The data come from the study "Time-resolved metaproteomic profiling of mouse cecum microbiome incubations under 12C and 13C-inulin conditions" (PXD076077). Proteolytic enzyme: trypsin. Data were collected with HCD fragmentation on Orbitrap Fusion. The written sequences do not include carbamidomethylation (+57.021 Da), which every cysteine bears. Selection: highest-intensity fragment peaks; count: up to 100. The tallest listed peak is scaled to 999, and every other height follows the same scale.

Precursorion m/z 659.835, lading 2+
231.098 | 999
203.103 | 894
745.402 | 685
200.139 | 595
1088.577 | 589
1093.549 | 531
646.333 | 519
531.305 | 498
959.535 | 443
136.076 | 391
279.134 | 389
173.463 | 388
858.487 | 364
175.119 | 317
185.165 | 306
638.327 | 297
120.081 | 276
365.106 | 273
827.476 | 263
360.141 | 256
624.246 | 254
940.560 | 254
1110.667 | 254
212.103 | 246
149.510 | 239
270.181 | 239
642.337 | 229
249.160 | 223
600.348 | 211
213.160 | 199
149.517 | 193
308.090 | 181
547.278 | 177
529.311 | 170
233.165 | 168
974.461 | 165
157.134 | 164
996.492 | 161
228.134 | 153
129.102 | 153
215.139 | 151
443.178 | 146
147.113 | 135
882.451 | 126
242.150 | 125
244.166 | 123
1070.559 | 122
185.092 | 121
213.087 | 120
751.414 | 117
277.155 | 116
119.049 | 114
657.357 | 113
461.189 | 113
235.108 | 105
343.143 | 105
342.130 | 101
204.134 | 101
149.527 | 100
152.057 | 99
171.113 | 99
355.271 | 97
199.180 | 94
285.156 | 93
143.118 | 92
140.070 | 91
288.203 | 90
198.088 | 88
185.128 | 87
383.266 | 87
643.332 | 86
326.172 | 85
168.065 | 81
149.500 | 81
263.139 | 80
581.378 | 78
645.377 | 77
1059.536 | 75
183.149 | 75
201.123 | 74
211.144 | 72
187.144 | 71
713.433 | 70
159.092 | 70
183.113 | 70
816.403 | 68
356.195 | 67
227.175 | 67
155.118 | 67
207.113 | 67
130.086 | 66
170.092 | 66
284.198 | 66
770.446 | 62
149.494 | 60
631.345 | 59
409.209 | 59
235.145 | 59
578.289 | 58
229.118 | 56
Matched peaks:
ion	m/z
b2+	231.098
a2+	203.103
y6+	745.402
y9+	1088.577
y5+	646.333
y4+	531.305
y8+	959.535
y7+	858.487
y1+	175.119
b3+	360.141
b4-H2O+	443.178
y9-H2O+	1070.559
b2-H2O+	213.087
b4+	461.189
b3-H2O+	342.130
y2+	288.203
immonium W	159.092
Match: TEETLVDGWLR (confident, 99%)
Modifications: none; Calculated mass: 1317.6565 Da; Share of listed intensity explained: 34%; Backbone bonds with an ion: 8 of 10; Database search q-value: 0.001; Neutral mass: 1317.655 Da; Specificity: one end was not made by the enzyme; Order not shown by the fragments: T1-E2, G8-W9